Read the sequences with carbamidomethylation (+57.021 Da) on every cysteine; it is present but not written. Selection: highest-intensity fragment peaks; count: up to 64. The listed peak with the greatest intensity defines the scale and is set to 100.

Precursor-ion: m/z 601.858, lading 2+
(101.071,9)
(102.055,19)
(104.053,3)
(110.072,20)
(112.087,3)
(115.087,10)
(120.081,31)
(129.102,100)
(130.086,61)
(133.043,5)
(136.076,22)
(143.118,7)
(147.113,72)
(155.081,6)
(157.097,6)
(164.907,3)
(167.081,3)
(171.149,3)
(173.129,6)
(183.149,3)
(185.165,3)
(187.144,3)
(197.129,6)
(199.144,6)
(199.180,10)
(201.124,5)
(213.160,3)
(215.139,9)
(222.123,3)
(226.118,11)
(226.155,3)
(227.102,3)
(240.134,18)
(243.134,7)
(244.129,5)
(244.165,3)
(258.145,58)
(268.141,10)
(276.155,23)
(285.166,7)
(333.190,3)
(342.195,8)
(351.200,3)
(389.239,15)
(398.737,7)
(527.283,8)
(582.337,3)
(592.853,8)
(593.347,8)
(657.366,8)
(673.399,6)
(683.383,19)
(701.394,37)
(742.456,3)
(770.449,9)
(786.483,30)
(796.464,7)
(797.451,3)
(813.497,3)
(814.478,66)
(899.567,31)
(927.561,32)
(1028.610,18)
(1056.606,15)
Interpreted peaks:
m/z 147.113: y1 +K
m/z 276.155: y2 +E
m/z 389.239: y3 +L
m/z 285.166: b2 +QR
m/z 701.394: b6
m/z 351.200: b6++
m/z 814.478: b7 +L
m/z 927.561: b8 +L
m/z 1056.606: b9 +E
m/z 129.102: y1-H2O
m/z 130.086: y1-NH3
m/z 258.145: y2-H2O
m/z 268.141: b2-NH3
m/z 582.337: b5-H2O
m/z 683.383: b6-H2O
m/z 342.195: b6-H2O++
m/z 796.464: b7-H2O
m/z 797.451: b7-NH3
m/z 398.737: b7-H2O++
m/z 101.071: a1
m/z 673.399: a6
m/z 786.483: a7
m/z 899.567: a8
m/z 1028.610: a9
m/z 592.853: precursor-H2O++
m/z 593.347: precursor-NH3++
m/z 187.144: int. TL-CO
m/z 197.129: int. TL-H2O
m/z 215.139: int. TL
m/z 243.134: int. LE
m/z 102.055: immonium E
m/z 112.087: immonium R-NH3
Assignment: QRTLTTLLEK
Reliability: high, 99%
PTMs: none; Formula: C52H95N15O17; Theoretical neutral mass: 1201.7030 Da; Share of listed intensity explained: 75%; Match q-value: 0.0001; Observed mass: 1201.701 Da; Order not fixed by the main ion series: Q1-R2, T3-T6

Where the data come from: Origin (species): Mus musculus. The proteins were cleaved with trypsin. Frag. method: HCD.